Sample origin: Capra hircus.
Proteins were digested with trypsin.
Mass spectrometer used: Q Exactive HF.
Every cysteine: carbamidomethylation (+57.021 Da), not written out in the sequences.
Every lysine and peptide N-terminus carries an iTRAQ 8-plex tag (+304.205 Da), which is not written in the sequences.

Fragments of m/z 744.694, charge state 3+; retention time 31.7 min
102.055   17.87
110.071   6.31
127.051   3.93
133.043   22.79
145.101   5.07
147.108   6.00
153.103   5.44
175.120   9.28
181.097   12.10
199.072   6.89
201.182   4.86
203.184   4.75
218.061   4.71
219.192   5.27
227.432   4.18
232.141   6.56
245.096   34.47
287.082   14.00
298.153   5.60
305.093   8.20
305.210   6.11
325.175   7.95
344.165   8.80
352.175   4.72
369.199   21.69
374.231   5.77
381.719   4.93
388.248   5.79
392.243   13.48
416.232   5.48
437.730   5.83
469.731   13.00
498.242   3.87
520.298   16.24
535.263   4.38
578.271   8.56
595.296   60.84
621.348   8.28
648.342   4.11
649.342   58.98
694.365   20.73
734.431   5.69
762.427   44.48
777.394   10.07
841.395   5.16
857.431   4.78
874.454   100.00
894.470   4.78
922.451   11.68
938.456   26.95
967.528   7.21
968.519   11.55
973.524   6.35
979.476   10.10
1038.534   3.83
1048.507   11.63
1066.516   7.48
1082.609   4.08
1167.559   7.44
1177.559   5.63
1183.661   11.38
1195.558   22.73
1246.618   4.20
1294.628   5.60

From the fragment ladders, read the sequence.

Precursor m/z 744.694 at 3+ works out to 2231.060 Da neutral mass.

y series, C-terminal end first, starting from the mass of water plus a proton (19.018):
y1 175.120: +156.102 = R
y2 232.141: +57.021 = G
y3 369.199: +137.058 = H
y4 498.242: +129.043 = E
y5 595.296: +97.054 = P
y6 694.365: +99.069 = V
y7 841.395: +147.030 = M(+15.99)
y8 938.456: +97.061 = P
MH+ minus the last y ion: 1293.61 = a gap of unknown composition

b series | from N-terminus | start H+ (1.007):
b1 392.243: +391.236 = S with the terminal +304.21
b2 520.298: +128.055 = Q
b3 649.342: +129.044 = E
b4 762.427: +113.085 = L/I
b5 922.451: +160.024 = C(+57.02)
b6 979.476: +57.025 = G
b7 1066.516: +87.040 = S
b8 1195.558: +129.042 = E
b9 1294.628: +99.070 = V

This spectrum was matched to SQELCGSEVPM[Oxidation]VPEHGR, which has a computed mass of 2231.062 Da. The masses do not tell L from I, so that choice is not read from the ladders.

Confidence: 99%
Peak annotations: 102.055 [imm(E)] | 110.071 [imm(H)] | 133.043 [imm(C(cam))] | 175.120 [y1] | 218.061 [int. CG] | 232.141 [y2] | 245.096 [int. PM[Oxidation]] | 287.082 [int. CGS-H2O] | 298.153 [y5 2+] | 305.093 [int. CGS] | 344.165 [int. VPM[Oxidation]] | 352.175 [y3-NH3] | 369.199 [y3] | 392.243 [b1] | 437.730 [y8-CH4SO 2+] | 469.731 [y8 2+] | 498.242 [y4] | 520.298 [b2] | 578.271 [y5-NH3] | 595.296 [y5] | 621.348 [a3] | 649.342 [b3] | 694.365 [y6] | 734.431 [a4] | 762.427 [b4] | 841.395 [y7] | 874.454 [y8-CH4SO] | 894.470 [a5] | 922.451 [b5] | 938.456 [y8] | 973.524 [y9-CH4SO] | 979.476 [b6] | 1048.507 [b7-H2O] | 1066.516 [b7] | 1167.559 [a8] | 1177.559 [b8-H2O] | 1195.558 [b8] | 1246.618 [y12-CH4SO] | 1294.628 [b9]